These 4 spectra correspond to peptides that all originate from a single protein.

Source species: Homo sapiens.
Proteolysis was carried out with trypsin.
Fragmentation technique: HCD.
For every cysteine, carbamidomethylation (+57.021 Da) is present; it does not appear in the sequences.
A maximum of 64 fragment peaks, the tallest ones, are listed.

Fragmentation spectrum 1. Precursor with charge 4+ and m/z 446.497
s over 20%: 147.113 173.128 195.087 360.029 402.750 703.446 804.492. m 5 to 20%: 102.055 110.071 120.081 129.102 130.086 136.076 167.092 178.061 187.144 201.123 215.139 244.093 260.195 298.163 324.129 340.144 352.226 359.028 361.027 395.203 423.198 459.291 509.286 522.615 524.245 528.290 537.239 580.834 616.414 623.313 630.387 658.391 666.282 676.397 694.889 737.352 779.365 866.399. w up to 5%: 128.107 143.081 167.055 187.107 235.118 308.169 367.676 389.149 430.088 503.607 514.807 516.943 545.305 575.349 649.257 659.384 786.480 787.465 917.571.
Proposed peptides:
* SLGHEVNELTSSRLLK 0.99
Peaks accounted for: y1+ +K = 147.113 | y2+ +L = 260.195 | y3++ +L = 187.144 | y5+ +SR = 616.414 | y6+ +S = 703.446 | y6++ = 352.226 | y7+ +T = 804.492 | y7++ = 402.750 | y8+ +L = 917.571 | y8++ = 459.291 | y10++ +NE = 580.834 | y12++ +EV = 694.889 | y13+++ +H = 509.286 | y14+++ +G = 528.290 | b2+ +SL = 201.123 | b4+ +GH = 395.203 | b5+ +E = 524.245 | b6+ +V = 623.313 | b7+ +N = 737.352 | b8+ +E = 866.399 | y1-H2O+ = 129.102 | y1-NH3+ = 130.086 | y7-H2O+ = 786.480 | y7-NH3+ = 787.465 | y9-H2O++ = 514.807 | a2+ = 173.128 | internal GH-CO = 167.092 | internal GH = 195.087 | internal LT = 215.139 | internal NE = 244.093 | internal LGH = 308.169 | internal GHE = 324.129 | internal GHEV = 423.198 | immonium E = 102.055 | immonium H = 110.071

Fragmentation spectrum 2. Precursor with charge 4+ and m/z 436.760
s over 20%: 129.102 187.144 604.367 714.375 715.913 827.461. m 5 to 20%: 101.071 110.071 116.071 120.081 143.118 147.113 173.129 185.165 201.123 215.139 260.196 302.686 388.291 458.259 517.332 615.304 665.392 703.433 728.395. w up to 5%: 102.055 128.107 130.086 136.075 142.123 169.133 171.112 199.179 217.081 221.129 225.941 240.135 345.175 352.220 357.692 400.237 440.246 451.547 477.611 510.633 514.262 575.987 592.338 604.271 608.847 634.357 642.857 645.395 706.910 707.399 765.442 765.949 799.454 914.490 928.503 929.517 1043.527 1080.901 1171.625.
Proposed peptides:
* TLVTLREDLVSEKLK 0.99
Peaks accounted for: y1+ +K = 147.113 | y2+ +L = 260.196 | y3+ +K = 388.291 | y4+ +E = 517.332 | y5+ +S = 604.367 | y5++ = 302.686 | y6+ +V = 703.433 | y6++ = 352.220 | y10++ = 608.847 | y11++ +L = 665.392 | y12++ +T = 715.913 | y12+++ = 477.611 | y13++ +V = 765.442 | y13+++ = 510.633 | b2+ +TL = 215.139 | b8+ = 928.503 | b14++ = 799.454 | y1-H2O+ = 129.102 | y1-NH3+ = 130.086 | y12-H2O++ = 706.910 | y12-NH3++ = 707.399 | a2+ = 187.144 | internal VT-CO = 173.129 | internal VT = 201.123 | internal SE = 217.081 | internal SEK = 345.175 | internal SEKL = 458.259 | internal LRED = 514.262 | immonium E = 102.055 | y13++ isotope = 765.949

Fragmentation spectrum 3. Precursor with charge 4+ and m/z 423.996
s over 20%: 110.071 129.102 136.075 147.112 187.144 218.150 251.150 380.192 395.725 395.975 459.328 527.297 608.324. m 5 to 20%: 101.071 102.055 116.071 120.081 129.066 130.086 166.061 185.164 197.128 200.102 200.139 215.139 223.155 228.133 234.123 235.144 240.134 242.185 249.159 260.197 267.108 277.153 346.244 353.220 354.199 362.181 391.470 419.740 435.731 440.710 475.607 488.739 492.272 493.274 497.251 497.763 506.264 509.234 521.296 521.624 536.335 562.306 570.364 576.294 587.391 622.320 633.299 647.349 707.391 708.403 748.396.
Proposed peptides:
* LHELEKENLQLKAK 0.99
Peaks accounted for: y1+ +K = 147.112 | y2+ +A = 218.150 | y3+ +K = 346.244 | y4+ +L = 459.328 | y5+ +Q = 587.391 | y13+++ = 527.297 | y13++++ = 395.725 | b2+ +LH = 251.150 | b3+ +E = 380.192 | b4+ +L = 493.274 | b5+ +E = 622.320 | b8++ +KEN = 497.251 | y1-H2O+ = 129.102 | y1-NH3+ = 130.086 | y2-H2O+ = 200.139 | y5-NH3+ = 570.364 | b3-H2O+ = 362.181 | b8-NH3++ = 488.739 | a2+ = 223.155 | prec-NH3++++ = 419.740 | internal HELE = 509.234 | immonium Q = 101.071 | immonium E = 102.055 | immonium H = 110.071 | y13++++ isotope = 395.975

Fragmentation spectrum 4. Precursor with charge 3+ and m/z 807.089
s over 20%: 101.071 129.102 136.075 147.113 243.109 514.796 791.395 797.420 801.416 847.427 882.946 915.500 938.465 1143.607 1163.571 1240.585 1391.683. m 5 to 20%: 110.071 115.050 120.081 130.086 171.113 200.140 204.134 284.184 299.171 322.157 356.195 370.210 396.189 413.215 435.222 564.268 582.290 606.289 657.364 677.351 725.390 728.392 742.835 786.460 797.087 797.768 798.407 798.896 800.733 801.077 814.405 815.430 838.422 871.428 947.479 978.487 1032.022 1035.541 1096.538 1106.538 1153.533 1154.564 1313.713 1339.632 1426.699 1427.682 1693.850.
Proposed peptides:
* TERLEVSYQGLDIENQRLQK 0.99
Peaks accounted for: y1+ +K = 147.113 | y6+ = 786.460 | y7+ +E = 915.500 | y8++ +I = 514.796 | y9+ +D = 1143.607 | y11+ +GL = 1313.713 | y11++ = 657.364 | b6+ = 728.392 | b7+ +S = 815.430 | b8+ +Y = 978.487 | b9+ +Q = 1106.538 | b10+ +G = 1163.571 | b10++ = 582.290 | b12+ +LD = 1391.683 | b16++ = 938.465 | y1-H2O+ = 129.102 | y1-NH3+ = 130.086 | b7-H2O+ = 797.420 | b7-NH3+ = 798.407 | prec-H2O+++ = 801.077 | prec-NH3+++ = 801.416 | internal QGL = 299.171 | immonium Q = 101.071 | immonium Y = 136.075
Probably co-isolated: GGQIGLQAPGLSVSGPQGHLESGSGK, 3+, precursor 806.75. Ions: b2+ = 115.050 | y2+ = 204.134 | b3+ = 243.109 | b4+ = 356.195 | b5+ = 413.215 | y5+ = 435.222 | y7+ = 677.351 | b8+ = 725.390 | y8+ = 814.405 | y9+ = 871.428 | y11+ = 1096.538 | y13+ = 1240.585 | y15+ = 1426.699 | y18+ = 1693.850

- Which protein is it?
  Girdin (CCDC88A, Q3V6T2).